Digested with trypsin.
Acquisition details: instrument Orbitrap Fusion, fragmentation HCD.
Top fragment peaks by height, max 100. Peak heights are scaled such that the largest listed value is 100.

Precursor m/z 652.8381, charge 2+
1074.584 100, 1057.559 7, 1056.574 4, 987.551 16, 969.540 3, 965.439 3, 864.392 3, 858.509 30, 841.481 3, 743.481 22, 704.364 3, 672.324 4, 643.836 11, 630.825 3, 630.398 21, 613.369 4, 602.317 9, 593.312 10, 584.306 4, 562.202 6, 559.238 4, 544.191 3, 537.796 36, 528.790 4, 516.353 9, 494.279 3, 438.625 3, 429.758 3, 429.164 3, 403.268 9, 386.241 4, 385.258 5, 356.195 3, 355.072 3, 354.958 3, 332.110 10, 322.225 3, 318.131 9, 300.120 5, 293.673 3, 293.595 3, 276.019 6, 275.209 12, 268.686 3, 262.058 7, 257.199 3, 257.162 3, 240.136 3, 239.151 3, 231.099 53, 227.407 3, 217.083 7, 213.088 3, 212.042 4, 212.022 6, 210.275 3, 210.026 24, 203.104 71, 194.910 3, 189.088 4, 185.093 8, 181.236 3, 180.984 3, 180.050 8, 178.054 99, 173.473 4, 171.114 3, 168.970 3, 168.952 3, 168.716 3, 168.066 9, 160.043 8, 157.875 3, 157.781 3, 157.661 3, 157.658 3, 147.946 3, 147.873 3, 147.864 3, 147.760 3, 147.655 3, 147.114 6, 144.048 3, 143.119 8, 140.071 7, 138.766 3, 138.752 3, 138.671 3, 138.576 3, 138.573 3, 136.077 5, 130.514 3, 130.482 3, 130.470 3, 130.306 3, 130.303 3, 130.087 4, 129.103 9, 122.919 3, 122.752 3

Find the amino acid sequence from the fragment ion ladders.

The uncharged mass of the precursor at m/z 652.8381 (2+) is 1303.662 Da.

The y series is read from the C-terminus and starts from water plus a proton (19.018):
y1 147.114: +128.096 = K
y2 275.209: +128.095 = K
y3 403.268: +128.059 = Q
y4 516.353: +113.085 = L/I
y5 630.398: +114.045 = N
y6 743.481: +113.083 = L/I
y7 858.509: +115.028 = D
y8 987.551: +129.042 = E
y9 1074.584: +87.033 = S
From the end of the y ladder to the whole peptide (MH+): 230.08 = a mass that would fit E + T

b ladder, starting at 1.007 for a proton, read from the N-terminus:
b2 231.099: +230.092 = a mass that would fit E + T, or M + V
b3 318.131: +87.032 = S
b5 562.202: +244.071 = a mass that would fit D + E, or M(+15.99) + P

These steps get as far as [gap 230.092]SEDLNLQKK, leaving the gaps open. L is written for L/I.

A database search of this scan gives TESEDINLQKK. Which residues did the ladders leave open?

230.092: TE, 230.090 by calculation
Whole peptide: calculated 1303.662 Da, measured 1303.662.

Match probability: 0.99
Ions assigned:
129.103 y_1-H2O
130.087 y_1-NH3
147.114 y_1
189.088 int ES-CO
203.104 a_2
213.088 b_2-H2O
217.083 int ES
231.099 b_2
257.162 int QK
257.199 y_2-H2O
275.209 y_2
300.120 b_3-H2O
318.131 b_3
332.110 int SED
356.195 int NLQ
385.258 y_3-H2O
386.241 y_3-NH3
403.268 y_3
429.164 b_4-H2O
429.758 y_7^2
494.279 y_8^2
516.353 y_4
528.790 y_9-H2O^2
537.796 y_9^2
544.191 b_5-H2O
562.202 b_5
593.312 y_10-H2O^2
602.317 y_10^2
613.369 y_5-NH3
630.398 y_5
643.836 parent-H2O^2
743.481 y_6
841.481 y_7-NH3
858.509 y_7
969.540 y_8-H2O
987.551 y_8
1056.574 y_9-H2O
1057.559 y_9-NH3
1074.584 y_9